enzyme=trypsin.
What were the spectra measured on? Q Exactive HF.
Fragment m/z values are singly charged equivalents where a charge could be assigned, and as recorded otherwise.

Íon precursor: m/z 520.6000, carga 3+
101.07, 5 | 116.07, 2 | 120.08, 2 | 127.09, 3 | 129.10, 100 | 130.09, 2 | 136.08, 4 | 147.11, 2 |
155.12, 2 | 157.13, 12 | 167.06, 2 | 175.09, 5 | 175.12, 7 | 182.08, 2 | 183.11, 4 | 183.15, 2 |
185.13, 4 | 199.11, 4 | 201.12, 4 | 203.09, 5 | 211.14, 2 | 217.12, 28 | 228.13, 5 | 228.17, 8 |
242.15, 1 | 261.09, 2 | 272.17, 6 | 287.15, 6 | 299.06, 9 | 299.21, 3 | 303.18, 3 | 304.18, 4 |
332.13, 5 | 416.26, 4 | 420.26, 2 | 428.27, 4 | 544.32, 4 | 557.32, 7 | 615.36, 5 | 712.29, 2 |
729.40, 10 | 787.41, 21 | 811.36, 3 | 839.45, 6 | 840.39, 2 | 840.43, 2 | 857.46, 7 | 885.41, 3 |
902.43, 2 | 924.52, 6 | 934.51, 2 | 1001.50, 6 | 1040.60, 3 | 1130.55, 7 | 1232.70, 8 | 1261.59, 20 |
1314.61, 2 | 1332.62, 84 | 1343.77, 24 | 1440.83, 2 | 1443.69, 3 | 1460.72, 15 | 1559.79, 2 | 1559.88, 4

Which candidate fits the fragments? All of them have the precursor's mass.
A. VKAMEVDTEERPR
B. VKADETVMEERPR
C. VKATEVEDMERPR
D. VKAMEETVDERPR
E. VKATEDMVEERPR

The answer is A. Matching b and y ions: 13 for A, 9 for B, 9 for C, 11 for D and 9 for E.

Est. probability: 0.99
Ion assignments:
1332.62 y11
787.41 y6
1261.59 y10
1460.72 y12
228.17 b2
1130.55 y9
175.12 y1
557.32 y4
1001.50 y8
272.17 y2
332.13 int(AME)
428.27 y3
1443.69 y12-NH3
885.41 y7-NH3
299.21 b3
1314.61 y11-H2O
211.14 b2-NH3
902.43 y7
1559.79 precursor